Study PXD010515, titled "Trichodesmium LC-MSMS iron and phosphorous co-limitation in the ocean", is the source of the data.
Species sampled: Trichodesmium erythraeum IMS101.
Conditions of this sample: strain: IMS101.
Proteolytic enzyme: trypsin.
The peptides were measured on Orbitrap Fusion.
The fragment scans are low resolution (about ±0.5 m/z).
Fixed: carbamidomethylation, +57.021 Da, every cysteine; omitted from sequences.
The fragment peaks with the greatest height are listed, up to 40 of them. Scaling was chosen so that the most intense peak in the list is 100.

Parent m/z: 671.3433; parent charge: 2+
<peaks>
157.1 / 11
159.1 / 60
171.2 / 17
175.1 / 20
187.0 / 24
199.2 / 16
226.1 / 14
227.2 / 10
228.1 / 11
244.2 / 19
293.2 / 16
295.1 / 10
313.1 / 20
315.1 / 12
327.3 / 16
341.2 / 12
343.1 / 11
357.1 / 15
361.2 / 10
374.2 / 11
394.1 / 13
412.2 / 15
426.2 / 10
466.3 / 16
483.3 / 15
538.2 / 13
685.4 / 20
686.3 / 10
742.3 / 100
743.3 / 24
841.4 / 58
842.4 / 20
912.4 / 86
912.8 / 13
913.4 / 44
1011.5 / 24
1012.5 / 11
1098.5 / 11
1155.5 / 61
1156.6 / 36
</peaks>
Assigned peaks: 157.1 y1-H2O, 159.1 a2, 175.1 y1, 187.0 b2, 226.1 b3-H2O, 244.2 b3, 313.1 b4-H2O, 374.2 y3-NH3, 412.2 b5-H2O, 538.2 y4, 685.4 y5, 686.3 y5 M+1, 742.3 y6, 743.3 y6 M+1, 841.4 y7, 842.4 y7 M+1, 912.4 y8, 1011.5 y9, 1012.5 y9 M+1, 1098.5 y10, 1155.5 y11, 1156.6 y11 M+1
Top candidate: SVGSVAVGFFSER - 99%
Explained intensity: 72%; Bond coverage: 9 of 12; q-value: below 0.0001; Protein: AMP-dependent synthetase and ligase (Tery_1972, Q113V1); Position in protein: 534-546; Species: Trichodesmium erythraeum; Observed mass: 1340.672 Da; Order taken from the database: S1-V2, F10-E12